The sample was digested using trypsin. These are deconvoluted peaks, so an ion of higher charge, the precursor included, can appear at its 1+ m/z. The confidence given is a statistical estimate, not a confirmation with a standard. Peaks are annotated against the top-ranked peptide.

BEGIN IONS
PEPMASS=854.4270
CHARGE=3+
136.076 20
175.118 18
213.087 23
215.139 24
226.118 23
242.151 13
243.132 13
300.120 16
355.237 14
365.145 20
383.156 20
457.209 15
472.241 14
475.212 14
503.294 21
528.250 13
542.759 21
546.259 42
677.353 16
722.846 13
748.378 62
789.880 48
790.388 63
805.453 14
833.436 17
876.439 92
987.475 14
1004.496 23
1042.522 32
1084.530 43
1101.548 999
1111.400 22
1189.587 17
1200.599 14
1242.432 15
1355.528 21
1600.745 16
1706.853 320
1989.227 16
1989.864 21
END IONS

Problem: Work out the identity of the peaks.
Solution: 175.118 -> y_1 +R, 503.294 -> y_4 +TVQ, 748.378 -> y_6 +NM, 876.439 -> y_7 +Q, 1004.496 -> y_8 +Q, 1101.548 -> y_9 +P, 1200.599 -> y_10 +V, 1600.745 -> y_14, 243.132 -> b_2 +EI, 677.353 -> b_6, 833.436 -> b_8 +GV, 987.475 -> y_8-NH3, 1084.530 -> y_9-NH3, 542.759 -> y_9-NH3 2+, 475.212 -> b_4-H2O, 546.259 -> b_5-H2O, 215.139 -> a_2, 213.087 -> int(PD), 226.118 -> int(QP), 242.151 -> int(ALG), 300.120 -> int(PDS), 136.076 -> immonium Y

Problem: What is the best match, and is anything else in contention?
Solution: EIYSALGVQPDSTVPQQNMTVQR
Assignment confidence: confident, 99%

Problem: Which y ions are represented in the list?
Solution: y1, y4, y6, y7, y8, y9, y10 and y14.

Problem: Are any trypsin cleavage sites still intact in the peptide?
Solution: Missed cleavages: none.